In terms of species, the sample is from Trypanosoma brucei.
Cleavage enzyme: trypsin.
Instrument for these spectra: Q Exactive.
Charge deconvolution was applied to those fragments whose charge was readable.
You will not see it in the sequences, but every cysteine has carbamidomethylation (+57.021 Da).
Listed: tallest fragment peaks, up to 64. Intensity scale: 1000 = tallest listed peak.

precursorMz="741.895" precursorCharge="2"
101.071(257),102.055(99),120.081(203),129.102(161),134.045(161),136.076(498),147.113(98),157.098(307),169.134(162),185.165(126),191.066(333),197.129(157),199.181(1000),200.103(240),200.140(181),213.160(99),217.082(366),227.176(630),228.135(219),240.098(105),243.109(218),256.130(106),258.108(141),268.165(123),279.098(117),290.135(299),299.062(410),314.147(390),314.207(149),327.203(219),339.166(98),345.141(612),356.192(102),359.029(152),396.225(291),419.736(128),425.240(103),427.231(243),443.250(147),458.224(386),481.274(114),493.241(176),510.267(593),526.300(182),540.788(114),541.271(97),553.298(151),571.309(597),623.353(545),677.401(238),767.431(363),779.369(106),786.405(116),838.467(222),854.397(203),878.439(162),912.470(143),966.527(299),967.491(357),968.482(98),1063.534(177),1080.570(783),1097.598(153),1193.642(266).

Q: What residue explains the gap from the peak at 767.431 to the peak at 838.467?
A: Gap 71.036: alanine (A), residue mass 71.037.

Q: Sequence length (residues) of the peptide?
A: 14 amino acid residues.

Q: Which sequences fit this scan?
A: {"LISEQPVAQNLVGD": 0.99}

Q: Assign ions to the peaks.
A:
134.045: y1
191.066: y2
290.135: y3
227.176: b2
314.207: b3
443.250: b4
571.309: b5
767.431: b7
838.467: b8
966.527: b9
1080.570: b10
425.240: b4-H2O
553.298: b5-H2O
1063.534: b10-NH3
199.181: a2
268.165: internal PVA
314.147: internal AQN
327.203: internal NLV
345.141: internal SEQ
356.192: internal QNL
396.225: internal QPVA
427.231: internal AQNL
458.224: internal ISEQ
510.267: internal PVAQN
623.353: internal PVAQNL
101.071: immonium Q
102.055: immonium E